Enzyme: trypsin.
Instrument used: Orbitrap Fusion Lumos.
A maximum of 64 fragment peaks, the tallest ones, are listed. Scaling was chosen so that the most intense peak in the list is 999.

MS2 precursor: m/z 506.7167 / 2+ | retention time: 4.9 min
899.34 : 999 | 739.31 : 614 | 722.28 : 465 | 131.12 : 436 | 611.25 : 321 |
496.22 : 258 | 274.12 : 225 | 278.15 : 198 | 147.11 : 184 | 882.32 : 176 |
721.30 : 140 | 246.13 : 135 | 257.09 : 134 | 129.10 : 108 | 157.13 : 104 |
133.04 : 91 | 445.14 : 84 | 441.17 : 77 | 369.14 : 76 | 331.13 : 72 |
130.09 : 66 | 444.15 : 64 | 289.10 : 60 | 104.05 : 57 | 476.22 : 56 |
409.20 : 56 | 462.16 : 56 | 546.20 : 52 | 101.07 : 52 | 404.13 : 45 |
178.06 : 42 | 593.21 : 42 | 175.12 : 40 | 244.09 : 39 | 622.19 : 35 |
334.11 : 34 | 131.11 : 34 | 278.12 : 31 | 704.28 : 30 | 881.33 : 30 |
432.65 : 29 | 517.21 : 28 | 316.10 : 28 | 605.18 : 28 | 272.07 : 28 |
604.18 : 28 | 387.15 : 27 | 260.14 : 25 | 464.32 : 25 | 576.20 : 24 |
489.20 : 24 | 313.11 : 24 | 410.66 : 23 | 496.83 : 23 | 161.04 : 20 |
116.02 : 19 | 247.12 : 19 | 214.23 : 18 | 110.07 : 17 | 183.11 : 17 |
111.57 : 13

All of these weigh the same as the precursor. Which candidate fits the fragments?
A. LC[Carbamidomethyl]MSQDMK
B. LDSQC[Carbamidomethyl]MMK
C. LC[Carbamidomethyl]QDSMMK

LC[Carbamidomethyl]QDSMMK (C). Series b and y, matched ions: 5 for A, 4 for B and 8 for C.

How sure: 99%
Identified fragments: y1 +K (147.11), y2 +M (278.15), y3 +M (409.20), y4 +S (496.22), y5 +D (611.25), y6 +Q (739.31), y7 +C[Carbamidomethyl] (899.34), b2 +LC[Carbamidomethyl] (274.12), y1-H2O (129.10), y1-NH3 (130.09), y2-H2O (260.14), y6-H2O (721.30), y6-NH3 (722.28), y7-H2O (881.33), y7-NH3 (882.32), y7-H2O++ (441.17), a2 (246.13), int. QD (244.09), int. C[Carbamidomethyl]Q (289.10), int. QDS-H2O (313.11), int. DSM-H2O (316.10), int. QDS (331.13), int. DSM (334.11), int. C[Carbamidomethyl]QD (404.13), int. QDSM (462.16), Imm-Q (101.07), Imm-M (104.05), Imm-C(cam) (133.04)